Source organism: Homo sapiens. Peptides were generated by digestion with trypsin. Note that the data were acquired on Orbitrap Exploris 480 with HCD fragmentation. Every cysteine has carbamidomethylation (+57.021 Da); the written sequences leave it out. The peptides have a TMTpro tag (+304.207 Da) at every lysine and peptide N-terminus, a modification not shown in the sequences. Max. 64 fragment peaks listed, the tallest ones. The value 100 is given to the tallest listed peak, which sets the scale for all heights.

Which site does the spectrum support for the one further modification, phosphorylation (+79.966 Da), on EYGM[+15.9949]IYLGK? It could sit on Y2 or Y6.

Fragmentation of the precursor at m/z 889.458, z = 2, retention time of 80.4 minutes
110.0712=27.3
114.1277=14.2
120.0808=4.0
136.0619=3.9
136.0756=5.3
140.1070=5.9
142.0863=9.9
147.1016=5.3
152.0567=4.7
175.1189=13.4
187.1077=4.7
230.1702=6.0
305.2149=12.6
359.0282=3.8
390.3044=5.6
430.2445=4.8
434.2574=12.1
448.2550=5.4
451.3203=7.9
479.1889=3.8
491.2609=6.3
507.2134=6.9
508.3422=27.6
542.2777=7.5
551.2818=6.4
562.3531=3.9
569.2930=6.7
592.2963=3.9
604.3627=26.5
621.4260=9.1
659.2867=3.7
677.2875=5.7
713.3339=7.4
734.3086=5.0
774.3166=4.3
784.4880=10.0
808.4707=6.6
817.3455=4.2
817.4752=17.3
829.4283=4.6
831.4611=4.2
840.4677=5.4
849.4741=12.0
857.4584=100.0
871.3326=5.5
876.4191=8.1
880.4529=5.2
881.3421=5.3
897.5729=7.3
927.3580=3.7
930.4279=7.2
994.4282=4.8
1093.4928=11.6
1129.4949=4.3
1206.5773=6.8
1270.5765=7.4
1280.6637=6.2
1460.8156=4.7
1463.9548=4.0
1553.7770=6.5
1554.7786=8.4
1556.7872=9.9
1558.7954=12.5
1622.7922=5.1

Compatible with b2 at 677.2875, y4 at 784.4880 and y5 at 897.5729: Y2. Not compatible: Y6. Position of the modification: Y2. Written out: EY[+79.9663]GM[+15.9949]IYLGK.

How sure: 99%
Peak labels:
857.4584 prec-CH4SO++
508.3422 y2
305.2149 intact tag
434.2574 b1
1093.4928 b6-CH4SO
784.4880 y4
621.4260 y3
451.3203 y1
1270.5765 b7
897.5729 y5
930.4279 b5-CH4SO
1206.5773 b7-CH4SO
1280.6637 y8-CH4SO
677.2875 b2
840.4677 prec-H3PO4++
136.0756 immonium Y
881.3421 b4
880.4529 prec-H2O++
734.3086 b3
994.4282 b5
817.3455 b4-CH4SO